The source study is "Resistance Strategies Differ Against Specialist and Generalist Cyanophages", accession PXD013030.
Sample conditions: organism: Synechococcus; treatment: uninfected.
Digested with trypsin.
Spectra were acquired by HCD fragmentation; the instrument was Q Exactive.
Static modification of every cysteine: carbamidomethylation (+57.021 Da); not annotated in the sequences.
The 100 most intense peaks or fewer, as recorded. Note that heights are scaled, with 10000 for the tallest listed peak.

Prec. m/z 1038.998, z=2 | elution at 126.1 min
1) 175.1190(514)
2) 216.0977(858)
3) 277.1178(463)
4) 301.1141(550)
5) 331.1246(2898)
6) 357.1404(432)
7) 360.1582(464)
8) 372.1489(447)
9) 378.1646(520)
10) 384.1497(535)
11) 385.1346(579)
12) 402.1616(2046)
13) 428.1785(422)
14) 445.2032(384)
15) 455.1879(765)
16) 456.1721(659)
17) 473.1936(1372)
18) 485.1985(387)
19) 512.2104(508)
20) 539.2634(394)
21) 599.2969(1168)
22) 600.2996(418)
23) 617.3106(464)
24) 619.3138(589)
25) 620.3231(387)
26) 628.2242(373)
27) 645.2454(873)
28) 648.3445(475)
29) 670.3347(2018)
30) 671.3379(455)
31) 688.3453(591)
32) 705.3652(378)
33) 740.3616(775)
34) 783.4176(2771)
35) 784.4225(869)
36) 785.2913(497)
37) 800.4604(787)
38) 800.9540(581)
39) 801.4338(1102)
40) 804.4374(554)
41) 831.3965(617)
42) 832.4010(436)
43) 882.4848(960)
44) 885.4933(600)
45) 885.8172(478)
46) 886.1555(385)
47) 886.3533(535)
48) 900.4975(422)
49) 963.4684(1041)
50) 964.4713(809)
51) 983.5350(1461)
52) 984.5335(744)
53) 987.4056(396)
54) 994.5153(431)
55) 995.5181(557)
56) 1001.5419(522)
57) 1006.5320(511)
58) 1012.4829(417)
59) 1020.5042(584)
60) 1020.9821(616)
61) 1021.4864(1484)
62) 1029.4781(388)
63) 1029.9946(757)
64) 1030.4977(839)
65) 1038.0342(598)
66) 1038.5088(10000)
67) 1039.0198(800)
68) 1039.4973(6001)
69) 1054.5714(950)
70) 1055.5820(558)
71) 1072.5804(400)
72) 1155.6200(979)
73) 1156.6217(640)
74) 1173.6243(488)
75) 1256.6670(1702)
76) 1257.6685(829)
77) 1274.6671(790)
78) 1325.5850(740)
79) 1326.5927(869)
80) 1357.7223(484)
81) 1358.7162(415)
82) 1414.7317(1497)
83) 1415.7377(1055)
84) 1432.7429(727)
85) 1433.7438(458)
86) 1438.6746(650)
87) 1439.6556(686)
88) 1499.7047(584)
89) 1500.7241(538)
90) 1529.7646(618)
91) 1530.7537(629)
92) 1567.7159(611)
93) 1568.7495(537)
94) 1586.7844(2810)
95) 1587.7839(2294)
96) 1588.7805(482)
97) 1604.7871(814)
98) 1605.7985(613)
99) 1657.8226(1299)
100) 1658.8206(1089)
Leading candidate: TNDAAGDGTTTATVLAH[Oxidation]AM[Oxidation]VK
Probability correct: 0.70
Other candidates: none close
Assigned peaks: y5 at 617.3106, y6 +A at 688.3453, y7 +L at 801.4338, y8 +V at 900.4975, y9 +T at 1001.5419, y10 +A at 1072.5804, y11 +T at 1173.6243, y12 +T at 1274.6671, y14 +GT at 1432.7429, y16 +GD at 1604.7871, b2 +TN at 216.0977, b3 +D at 331.1246, b4 +A at 402.1616, b5 +A at 473.1936, b7 +GD at 645.2454, y9-H2O at 983.5350, y10-H2O at 1054.5714, y11-H2O at 1155.6200, y12-H2O at 1256.6670, y13-H2O at 1357.7223, y14-H2O at 1414.7317, y15-H2O at 1529.7646, y16-H2O at 1586.7844, y17-H2O at 1657.8226, b4-H2O at 384.1497, b4-NH3 at 385.1346, b5-H2O at 455.1879, b5-NH3 at 456.1721, b6-H2O at 512.2104, b7-NH3 at 628.2242, b10-H2O at 886.3533, b11-H2O at 987.4056, a5 at 445.2032, precursor-H2O++ at 1029.9946, internal NDA at 301.1141, internal NDAA at 372.1489, y9-H2O M+1 at 984.5335, precursor-H2O++ M+1 at 1030.4977, y10-H2O M+1 at 1055.5820, y11-H2O M+1 at 1156.6217, y12-H2O M+1 at 1257.6685, y13-H2O M+1 at 1358.7162, y14-H2O M+1 at 1415.7377, y14 M+1 at 1433.7438, y16-H2O M+1 at 1587.7839, y16-H2O M+2 at 1588.7805, y16 M+1 at 1605.7985, y17-H2O M+1 at 1658.8206